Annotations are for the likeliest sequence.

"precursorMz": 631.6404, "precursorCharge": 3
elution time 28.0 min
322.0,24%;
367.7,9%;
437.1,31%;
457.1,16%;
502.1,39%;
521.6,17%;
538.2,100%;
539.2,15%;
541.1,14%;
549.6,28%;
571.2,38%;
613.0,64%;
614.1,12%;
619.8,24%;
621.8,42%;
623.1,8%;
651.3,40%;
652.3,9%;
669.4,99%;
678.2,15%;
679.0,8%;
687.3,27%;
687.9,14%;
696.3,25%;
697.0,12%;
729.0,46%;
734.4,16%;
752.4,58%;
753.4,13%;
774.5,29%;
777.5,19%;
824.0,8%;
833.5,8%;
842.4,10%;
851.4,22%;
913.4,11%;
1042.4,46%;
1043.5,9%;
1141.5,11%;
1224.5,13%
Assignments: 437.1 [y3], 538.2 [y4], 651.3 [y5], 752.4 [y6], 851.4 [y7], 696.3 [y12++], 502.1 [b4], 842.4 [b7], 913.4 [b8], 457.1 [b8++], 1042.4 [b9], 521.6 [b9++], 1141.5 [b10], 571.2 [b10++], 621.8 [b11++], 678.2 [b12++], 729.0 [b13++], 734.4 [y6-H2O], 687.3 [y12-H2O++], 774.5 [y13-H2O++], 824.0 [y14-H2O++], 1224.5 [b11-H2O], 613.0 [b11-H2O++], 669.4 [b12-H2O++], 777.5 [b14-H2O++], 539.2 [y4 M+1], 652.3 [y5 M+1], 753.4 [y6 M+1], 1043.5 [b9 M+1]
Putative peptide: IDVC(+71.04)PENAEVTLTDFR (confidence 99%)
Intensity explained: 85%
Backbone bonds with an ion: 8 of 15
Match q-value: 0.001
Measured neutral mass: 1891.899 Da
Residues whose order the peaks leave open: I1-C4, P5-N7, D14-R16

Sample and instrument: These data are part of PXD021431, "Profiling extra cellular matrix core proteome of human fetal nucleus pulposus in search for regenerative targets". Species sampled: Homo sapiens. The study compares the core extracellular matrix proteome of human fetal and healthy adult intervertebral disc nucleus pulposus to find proteins with regenerative potential, with degenerated discs as an additional comparison group. Proteins were extracted from disc tissue, pre-fractionated by SDS-PAGE and analysed label-free by LC-MS/MS. Recorded for this sample: material: nucleus pulposus tissue; extract: total protein (RIPA and 2% SDS), SDS-PAGE pre-fractionated. Enzyme: trypsin. How were the spectra acquired? On LTQ Orbitrap Velos, using CID. MS2 resolution: low (0.5 m/z tolerance).